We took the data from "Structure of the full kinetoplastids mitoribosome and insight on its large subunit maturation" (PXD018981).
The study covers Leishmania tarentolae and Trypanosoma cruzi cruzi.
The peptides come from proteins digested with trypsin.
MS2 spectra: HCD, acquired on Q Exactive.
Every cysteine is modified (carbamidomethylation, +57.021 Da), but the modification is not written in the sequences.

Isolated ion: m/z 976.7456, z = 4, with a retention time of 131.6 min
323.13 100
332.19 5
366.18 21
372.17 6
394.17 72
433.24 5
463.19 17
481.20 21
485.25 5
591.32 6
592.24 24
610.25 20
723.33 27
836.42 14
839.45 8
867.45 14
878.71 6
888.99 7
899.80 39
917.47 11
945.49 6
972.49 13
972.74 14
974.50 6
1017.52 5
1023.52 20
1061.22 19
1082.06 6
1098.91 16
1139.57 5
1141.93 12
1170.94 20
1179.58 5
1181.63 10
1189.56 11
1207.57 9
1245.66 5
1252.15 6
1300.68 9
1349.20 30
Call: (-17.03)-QPNASELLFSHPPPKDEQEVLQSLYRPGSATATQGK
Estimated confidence: 99%
Modified residues: cyclisation to pyroglutamate on the N-terminus; Calculated monoisotopic mass: 3902.9439 Da; Error: +2.4 ppm; Explained intensity: 96%; Cleavages seen: 19 of 35; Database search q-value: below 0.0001; Source protein: Mitochondrial RNA binding complex 1 subunit (LtaPh_3327400, A0A640KWS6); Neutral mass: 3902.953 Da
Annotated peaks: 332.19 y3, 433.24 y4, 917.47 y10, 839.45 y16++, 888.99 y17++, 1017.52 y19++, 1082.06 y20++, 1139.57 y21++, 1252.15 y23++, 1300.68 y24++, 867.45 y24+++, 1349.20 y25++, 899.80 y25+++, 945.49 y26+++, 974.50 y27+++, 1023.52 y28+++, 1061.22 y29+++, 1098.91 y30+++, 1141.93 y31+++, 1170.94 y32+++, 323.13 b3, 394.17 b4, 481.20 b5, 610.25 b6, 723.33 b7, 836.42 b8, 1207.57 b11, 463.19 b5-H2O, 592.24 b6-H2O, 1189.56 b11-H2O, 366.18 a4, 1179.58 a11, 972.49 parent-NH3++++, 372.17 int. FSH, 485.25 int. LFSH, 972.74 parent-NH3++++ 13C